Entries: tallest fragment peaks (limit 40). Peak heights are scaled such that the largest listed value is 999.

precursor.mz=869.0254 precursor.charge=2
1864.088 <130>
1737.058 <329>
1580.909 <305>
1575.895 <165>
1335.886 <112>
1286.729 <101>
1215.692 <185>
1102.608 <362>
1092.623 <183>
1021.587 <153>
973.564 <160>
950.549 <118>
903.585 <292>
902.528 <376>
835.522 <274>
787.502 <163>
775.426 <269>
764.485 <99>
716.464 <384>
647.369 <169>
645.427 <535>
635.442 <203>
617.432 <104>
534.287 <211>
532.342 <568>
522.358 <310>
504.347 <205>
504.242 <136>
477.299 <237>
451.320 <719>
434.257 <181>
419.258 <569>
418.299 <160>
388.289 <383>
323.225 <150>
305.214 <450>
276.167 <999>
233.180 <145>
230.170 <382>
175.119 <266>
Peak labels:
451.320 → y1 +K(tmtpro)
522.358 → y2 +A
635.442 → y3 +L
764.485 → y4 +E
835.522 → y5 +A
950.549 → y6 +D
1021.587 → y7 +A
1092.623 → y8 +A
419.258 → b1 +(tmtpro)-N
532.342 → b2 +L
645.427 → b3 +L
716.464 → b4 +A
787.502 → b5 +A
902.528 → b6 +D
973.564 → b7 +A
1102.608 → b8 +E
1215.692 → b9 +L
1286.729 → b10 +A
504.347 → a2
617.432 → a3
305.214 → tag ion
Ranked matches:
#1 (tmtpro)-NLLAADAELAK(tmtpro): 99%
Modifications: a TMTpro tag on the N-terminus and a TMTpro tag on K11; Formula: C65[13C]14H135N15[15N]4O23; Calculated monoisotopic mass: 1736.0329 Da; Error: +1.9 ppm; Bonds covered: 10 of 10; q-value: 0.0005; Protein match: Protein unc-45 homolog B (UNC45B, Q8IWX7); Protein positions: 874-884; Organism: Homo sapiens; Precursor neutral mass: 1736.036 Da; Order not fixed by the main ion series: none

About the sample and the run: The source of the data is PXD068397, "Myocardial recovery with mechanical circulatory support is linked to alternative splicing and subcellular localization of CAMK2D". This one is from Homo sapiens. Protease for the digest: trypsin. Run on Q Exactive HF-X. Peaks come from MaxQuant's processed lists, in which most multiply charged fragments are given as 1+.